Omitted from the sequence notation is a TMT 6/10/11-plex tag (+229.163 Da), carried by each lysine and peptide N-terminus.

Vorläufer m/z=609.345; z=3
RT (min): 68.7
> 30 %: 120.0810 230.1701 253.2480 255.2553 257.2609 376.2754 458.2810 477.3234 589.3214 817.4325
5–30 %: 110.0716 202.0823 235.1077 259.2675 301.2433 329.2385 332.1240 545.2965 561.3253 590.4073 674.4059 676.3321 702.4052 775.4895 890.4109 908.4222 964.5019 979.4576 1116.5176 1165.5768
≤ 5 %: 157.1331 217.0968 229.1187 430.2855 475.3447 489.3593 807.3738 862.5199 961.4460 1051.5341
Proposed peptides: {"VEMIDFSGGAITK": "very strong"}
Molecular formula: C76[13C]8H138N16[15N]2O24S; Monoisotopic mass: 1825.0061 Da; Share of listed intensity explained: 68%; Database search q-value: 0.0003; Protein match: Formamidase (KIW84_042526, A0A9D4XB55); Protein positions: 47-59; Protein's organism: Pisum sativum; Measured neutral mass: 1825.013 Da; Residues the ladder does not order: none
Annotated peaks:
120.0810,immonium F
202.0823,int. SGG
217.0968,int. FS-H2O
229.1187,int. ID
230.1701,tag ion
235.1077,int. FS
301.2433,a1
329.2385,b1
376.2754,y1
430.2855,a2
458.2810,b2
477.3234,y2
561.3253,a3
589.3214,b3
590.4073,y3
674.4059,a4
702.4052,b4
775.4895,y6
817.4325,b5
862.5199,y7
964.5019,b6
1051.5341,b7
1165.5768,b9

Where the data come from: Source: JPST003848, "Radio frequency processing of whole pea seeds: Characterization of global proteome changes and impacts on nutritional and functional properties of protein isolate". The sample analysed here came from Lathyrus oleraceus subsp. oleraceus. The sample: material: seed protein isolate. Digestion protease: trypsin. The mass spectrometer was Q Exactive.